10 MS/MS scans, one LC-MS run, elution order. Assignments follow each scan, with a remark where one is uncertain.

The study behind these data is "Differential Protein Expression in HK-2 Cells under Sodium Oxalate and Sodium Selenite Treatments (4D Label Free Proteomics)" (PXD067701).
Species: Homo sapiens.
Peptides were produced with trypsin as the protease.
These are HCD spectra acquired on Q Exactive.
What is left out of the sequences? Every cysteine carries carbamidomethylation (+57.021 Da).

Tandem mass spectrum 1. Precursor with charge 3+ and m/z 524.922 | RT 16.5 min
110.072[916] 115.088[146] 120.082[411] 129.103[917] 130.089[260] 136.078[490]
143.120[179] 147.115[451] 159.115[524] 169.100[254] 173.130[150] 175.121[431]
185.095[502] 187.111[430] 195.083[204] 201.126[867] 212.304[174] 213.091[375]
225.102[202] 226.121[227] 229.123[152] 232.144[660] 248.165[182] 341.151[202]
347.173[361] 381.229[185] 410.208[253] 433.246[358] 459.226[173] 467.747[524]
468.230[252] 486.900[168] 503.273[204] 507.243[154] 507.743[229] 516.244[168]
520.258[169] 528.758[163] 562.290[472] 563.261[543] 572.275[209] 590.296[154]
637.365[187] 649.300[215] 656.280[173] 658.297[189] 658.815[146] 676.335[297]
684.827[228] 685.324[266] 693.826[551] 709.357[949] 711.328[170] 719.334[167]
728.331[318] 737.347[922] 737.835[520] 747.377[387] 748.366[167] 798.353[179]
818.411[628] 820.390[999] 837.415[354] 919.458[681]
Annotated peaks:
- y1, 175.121
- y2, 232.144
- y3, 347.173
- y6, 676.335
- y7, 747.377
- y8, 818.411
- y9, 919.458
- y10²⁺, 528.758
- y11²⁺, 572.275
- y13²⁺, 658.297
- y14²⁺, 693.826
- y15²⁺, 737.347
- b2, 187.111
- y10-NH3²⁺, 520.258
- y13-H2O²⁺, 649.300
- y14-H2O²⁺, 684.827
- y14-NH3²⁺, 685.324
- y15-H2O²⁺, 728.331
- b2-H2O, 169.100
- a2, 159.115
- H immonium, 110.072
What it could be:
1. VSAGDSHTAALTDDGR | almost certain
Modifications: none
Source protein: Regulator of chromosome condensation (RCC1, P18754)
Protein positions: 124-139
Neutral mass: 1571.744 Da

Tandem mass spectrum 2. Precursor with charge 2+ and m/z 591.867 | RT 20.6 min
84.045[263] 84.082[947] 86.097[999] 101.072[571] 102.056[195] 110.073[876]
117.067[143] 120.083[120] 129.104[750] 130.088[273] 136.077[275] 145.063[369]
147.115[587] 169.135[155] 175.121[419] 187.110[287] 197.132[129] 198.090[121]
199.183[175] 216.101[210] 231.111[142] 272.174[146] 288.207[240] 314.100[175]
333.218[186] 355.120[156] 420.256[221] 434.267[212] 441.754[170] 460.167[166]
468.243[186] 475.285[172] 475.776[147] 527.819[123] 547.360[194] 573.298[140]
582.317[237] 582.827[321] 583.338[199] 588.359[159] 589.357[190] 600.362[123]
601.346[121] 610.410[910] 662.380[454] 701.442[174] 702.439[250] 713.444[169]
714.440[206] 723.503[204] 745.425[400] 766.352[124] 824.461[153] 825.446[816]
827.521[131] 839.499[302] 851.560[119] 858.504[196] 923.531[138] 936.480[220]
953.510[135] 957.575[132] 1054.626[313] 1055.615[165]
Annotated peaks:
- y1, 147.115
- y6, 745.425
- y7, 858.504
- y8, 957.575
- y9, 1054.626
- y9²⁺, 527.819
- b7, 824.461
- b8, 923.531
- y1-H2O, 129.104
- y1-NH3, 130.088
- E-H2O immonium, 84.045
- K-NH3 immonium, 84.082
- L/I immonium, 86.097
- Q immonium, 101.072
- E immonium, 102.056
What it could be:
1. KPVLEEQVIK | highly likely
Modifications: none
Source protein: Kinectin (KTN1, Q86UP2)
Protein positions: 122-131
Neutral mass: 1181.719 Da

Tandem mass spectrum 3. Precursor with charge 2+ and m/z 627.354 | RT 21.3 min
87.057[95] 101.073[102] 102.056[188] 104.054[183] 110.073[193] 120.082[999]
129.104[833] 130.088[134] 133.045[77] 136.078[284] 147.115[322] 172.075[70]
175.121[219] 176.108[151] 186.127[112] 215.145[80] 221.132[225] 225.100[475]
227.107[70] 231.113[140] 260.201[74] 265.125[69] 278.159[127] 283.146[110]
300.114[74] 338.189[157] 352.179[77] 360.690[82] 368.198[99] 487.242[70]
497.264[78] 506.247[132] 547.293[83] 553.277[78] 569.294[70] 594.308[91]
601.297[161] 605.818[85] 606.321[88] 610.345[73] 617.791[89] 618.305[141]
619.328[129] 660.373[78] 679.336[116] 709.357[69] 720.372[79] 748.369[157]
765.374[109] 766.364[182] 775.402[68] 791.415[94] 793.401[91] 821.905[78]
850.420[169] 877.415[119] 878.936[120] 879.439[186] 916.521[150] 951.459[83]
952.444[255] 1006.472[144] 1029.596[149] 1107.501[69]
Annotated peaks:
- y1, 147.115
- y2, 260.201
- y8, 916.521
- y9, 1029.596
- b2, 225.100
- b3, 338.189
- y1-H2O, 129.104
- y1-NH3, 130.088
- N immonium, 87.057
- Q immonium, 101.073
- E immonium, 102.056
- H immonium, 110.073
What it could be:
1. SHLTAQLNELK | about even
Neutral mass: 1252.693 Da

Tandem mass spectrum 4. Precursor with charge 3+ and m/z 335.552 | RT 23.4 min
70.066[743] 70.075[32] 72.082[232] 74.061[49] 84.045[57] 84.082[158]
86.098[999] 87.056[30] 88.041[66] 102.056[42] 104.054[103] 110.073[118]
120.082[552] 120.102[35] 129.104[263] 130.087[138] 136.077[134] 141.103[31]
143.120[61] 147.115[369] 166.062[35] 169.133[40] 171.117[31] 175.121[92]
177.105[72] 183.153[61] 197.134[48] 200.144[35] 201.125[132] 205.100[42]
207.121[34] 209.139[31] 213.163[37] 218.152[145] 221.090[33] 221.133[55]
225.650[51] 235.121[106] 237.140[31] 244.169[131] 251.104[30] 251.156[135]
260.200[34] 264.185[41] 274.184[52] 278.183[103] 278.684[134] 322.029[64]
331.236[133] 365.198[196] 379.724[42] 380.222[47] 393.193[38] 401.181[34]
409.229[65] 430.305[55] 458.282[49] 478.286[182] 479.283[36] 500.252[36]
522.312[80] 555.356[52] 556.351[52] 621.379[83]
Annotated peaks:
- y1, 147.115
- y1²⁺, 74.061
- y2, 218.152
- y3, 331.236
- y4, 430.305
- y5²⁺, 264.185
- b2, 251.156
- b3, 365.198
- b4, 478.286
- y1-H2O, 129.104
- y1-NH3, 130.087
- y2-H2O, 200.144
- y2-NH3, 201.125
- int VL, 213.163
- P immonium, 70.066
- V immonium, 72.082
- K-NH3 immonium, 84.082
- L/I immonium, 86.098
- N immonium, 87.056
- H immonium, 110.073
What it could be:
1. IHNLPVLAK | almost certain
Modifications: none
Source protein: Selenide, water dikinase 1 (SEPHS1, P49903)
Protein positions: 290-298
Neutral mass: 1003.634 Da

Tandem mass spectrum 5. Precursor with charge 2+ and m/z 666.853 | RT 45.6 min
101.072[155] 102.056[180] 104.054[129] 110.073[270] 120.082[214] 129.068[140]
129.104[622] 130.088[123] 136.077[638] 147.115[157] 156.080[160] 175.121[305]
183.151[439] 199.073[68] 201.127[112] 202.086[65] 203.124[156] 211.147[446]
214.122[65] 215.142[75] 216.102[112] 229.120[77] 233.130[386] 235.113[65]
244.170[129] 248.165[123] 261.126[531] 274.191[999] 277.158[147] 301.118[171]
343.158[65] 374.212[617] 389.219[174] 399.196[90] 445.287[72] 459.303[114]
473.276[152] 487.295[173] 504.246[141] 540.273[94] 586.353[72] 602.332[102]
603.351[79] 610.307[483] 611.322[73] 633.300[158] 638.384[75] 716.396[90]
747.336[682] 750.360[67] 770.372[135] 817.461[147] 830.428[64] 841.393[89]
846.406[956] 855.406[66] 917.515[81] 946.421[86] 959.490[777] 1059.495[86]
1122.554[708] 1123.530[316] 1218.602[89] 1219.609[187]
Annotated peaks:
- y1, 175.121
- y2, 274.191
- y3, 389.219
- y4, 504.246
- y6, 747.336
- y7, 846.406
- y8, 959.490
- y9, 1122.554
- y10, 1219.609
- y10²⁺, 610.307
- b2, 211.147
- b3, 374.212
- b4, 487.295
- a2, 183.151
- a4, 459.303
- int VN, 214.122
- int PY-CO, 233.130
- int PY, 261.126
- int YL, 277.158
- E immonium, 102.056
- Y immonium, 136.077
What it could be:
1. LPYLVNEDDVR | almost certain
Modifications: none
Source protein: RNA-binding protein 12B (RBM12B, Q8IXT5)
Protein positions: 162-172
Neutral mass: 1331.691 Da

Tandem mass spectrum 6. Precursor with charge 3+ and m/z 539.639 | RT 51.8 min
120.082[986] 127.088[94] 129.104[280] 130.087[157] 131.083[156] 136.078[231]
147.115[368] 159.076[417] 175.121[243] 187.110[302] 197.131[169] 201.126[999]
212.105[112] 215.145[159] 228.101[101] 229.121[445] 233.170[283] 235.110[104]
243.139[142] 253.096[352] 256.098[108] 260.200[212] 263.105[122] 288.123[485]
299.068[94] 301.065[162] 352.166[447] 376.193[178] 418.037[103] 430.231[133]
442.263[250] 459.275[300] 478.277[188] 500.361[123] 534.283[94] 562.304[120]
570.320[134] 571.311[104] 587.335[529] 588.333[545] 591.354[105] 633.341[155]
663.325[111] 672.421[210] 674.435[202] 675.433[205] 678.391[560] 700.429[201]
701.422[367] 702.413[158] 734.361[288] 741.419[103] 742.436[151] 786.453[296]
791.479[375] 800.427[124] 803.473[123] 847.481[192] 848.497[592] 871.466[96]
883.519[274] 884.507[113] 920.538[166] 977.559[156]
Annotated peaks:
- y1, 175.121
- y4, 500.361
- y6, 672.421
- y7, 786.453
- y8, 883.519
- y8²⁺, 442.263
- b2, 253.096
- b3, 352.166
- b5, 562.304
- b6, 633.341
- y14-H2O²⁺, 742.436
What it could be:
1. DHVPLATPNGDVLIR | highly likely
Modifications: none
Source protein: ATP-binding cassette sub-family D member 3 (ABCD3, P28288)
Protein positions: 443-457
Neutral mass: 1615.895 Da

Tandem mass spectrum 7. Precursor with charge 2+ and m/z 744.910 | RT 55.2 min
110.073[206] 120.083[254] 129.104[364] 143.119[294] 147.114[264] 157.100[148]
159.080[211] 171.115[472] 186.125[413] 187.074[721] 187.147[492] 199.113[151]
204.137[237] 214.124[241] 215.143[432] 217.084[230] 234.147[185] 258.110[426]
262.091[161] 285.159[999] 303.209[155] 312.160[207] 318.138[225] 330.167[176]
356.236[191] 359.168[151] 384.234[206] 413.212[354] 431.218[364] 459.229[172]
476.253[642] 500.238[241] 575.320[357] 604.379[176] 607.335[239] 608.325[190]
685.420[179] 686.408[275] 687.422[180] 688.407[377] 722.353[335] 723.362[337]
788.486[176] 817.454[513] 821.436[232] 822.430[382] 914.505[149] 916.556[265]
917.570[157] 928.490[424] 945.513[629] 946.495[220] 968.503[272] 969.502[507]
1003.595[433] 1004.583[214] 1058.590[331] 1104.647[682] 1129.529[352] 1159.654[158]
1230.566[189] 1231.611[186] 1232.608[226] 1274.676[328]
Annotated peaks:
- y1, 147.114
- y2, 234.147
- y4, 476.253
- y5, 575.320
- y6, 688.407
- y7, 817.454
- y8, 945.513
- y9, 1058.590
- y10, 1159.654
- y11, 1274.676
- b2, 215.143
- b3, 330.167
- b4, 431.218
- b8, 914.505
- y1-H2O, 129.104
- y4-NH3, 459.229
- y8-NH3, 928.490
- b3-H2O, 312.160
- b4-H2O, 413.212
- a2, 187.147
What it could be:
1. ITDTLQELVNQSK | almost certain
Modifications: none
Source protein: Nuclear pore complex protein Nup155 (NUP155, O75694)
Protein positions: 975-987
Neutral mass: 1487.805 Da

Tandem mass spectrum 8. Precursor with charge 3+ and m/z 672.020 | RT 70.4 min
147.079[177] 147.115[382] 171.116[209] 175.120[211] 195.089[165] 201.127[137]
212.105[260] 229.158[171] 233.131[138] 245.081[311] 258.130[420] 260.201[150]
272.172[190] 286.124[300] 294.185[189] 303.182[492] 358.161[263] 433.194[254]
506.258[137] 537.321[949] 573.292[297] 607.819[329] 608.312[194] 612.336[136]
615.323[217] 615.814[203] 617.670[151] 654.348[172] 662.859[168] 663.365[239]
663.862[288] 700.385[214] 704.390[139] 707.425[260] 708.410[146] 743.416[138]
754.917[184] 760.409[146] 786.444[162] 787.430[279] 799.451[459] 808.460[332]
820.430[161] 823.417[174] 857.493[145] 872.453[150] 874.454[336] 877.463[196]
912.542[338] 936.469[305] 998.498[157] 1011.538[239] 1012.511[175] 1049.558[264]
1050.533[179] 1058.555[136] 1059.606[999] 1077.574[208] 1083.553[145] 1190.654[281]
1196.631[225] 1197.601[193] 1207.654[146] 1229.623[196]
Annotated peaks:
- y1, 175.120
- y2, 303.182
- y6, 760.409
- y7, 874.454
- y8²⁺, 506.258
- y12²⁺, 704.390
- y13²⁺, 754.917
- y14²⁺, 820.430
- y15²⁺, 877.463
- b8-H2O, 872.453
- a2, 233.131
What it could be:
1. YPNMTAVLLHNTQLDQR | highly likely
Modifications: none
Source protein: Polyribonucleotide nucleotidyltransferase 1, mitochondrial (PNPT1, Q8TCS8)
Protein positions: 699-715
Neutral mass: 2013.038 Da

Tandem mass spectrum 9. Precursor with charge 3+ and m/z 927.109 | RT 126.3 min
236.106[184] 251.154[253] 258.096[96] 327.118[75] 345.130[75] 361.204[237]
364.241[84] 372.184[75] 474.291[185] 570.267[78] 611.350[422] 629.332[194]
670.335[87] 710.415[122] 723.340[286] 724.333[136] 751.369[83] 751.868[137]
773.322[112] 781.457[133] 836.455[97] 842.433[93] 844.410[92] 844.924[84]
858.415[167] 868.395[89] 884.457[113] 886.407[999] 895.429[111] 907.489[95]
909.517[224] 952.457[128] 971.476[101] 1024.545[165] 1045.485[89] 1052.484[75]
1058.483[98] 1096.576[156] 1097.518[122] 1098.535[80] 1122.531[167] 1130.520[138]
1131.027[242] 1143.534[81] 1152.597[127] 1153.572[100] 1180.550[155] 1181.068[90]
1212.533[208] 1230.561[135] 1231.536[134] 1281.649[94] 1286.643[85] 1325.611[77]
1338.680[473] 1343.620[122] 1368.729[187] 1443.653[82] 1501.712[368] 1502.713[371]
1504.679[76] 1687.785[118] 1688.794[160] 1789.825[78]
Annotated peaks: no ion series assigned
What it could be: unidentified
Neutral mass: 2778.305 Da

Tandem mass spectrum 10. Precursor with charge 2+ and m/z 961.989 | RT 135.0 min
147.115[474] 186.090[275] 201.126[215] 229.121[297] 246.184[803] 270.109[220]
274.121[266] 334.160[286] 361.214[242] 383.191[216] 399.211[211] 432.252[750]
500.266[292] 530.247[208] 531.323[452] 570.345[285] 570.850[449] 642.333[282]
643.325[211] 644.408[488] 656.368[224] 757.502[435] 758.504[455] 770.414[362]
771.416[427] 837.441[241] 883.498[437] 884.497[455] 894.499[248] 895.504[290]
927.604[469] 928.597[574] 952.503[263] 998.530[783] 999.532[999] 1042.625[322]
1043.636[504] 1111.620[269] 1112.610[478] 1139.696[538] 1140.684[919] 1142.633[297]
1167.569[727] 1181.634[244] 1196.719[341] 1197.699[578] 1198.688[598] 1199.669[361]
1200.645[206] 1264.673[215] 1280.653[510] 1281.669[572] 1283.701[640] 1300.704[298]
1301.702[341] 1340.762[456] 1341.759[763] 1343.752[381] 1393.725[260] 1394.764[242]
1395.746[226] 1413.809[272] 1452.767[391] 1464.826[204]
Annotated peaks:
- y6, 837.441
- y9, 1167.569
- y10, 1280.653
- y11, 1393.725
- b2, 274.121
- b5, 530.247
- b6, 643.325
What it could be:
1. SWGQALLSQDFELLCR | highly likely
Modifications: only the fixed ones
Source protein: Melanotransferrin (MELTF, P08582)
Protein positions: 243-258
Neutral mass: 1921.963 Da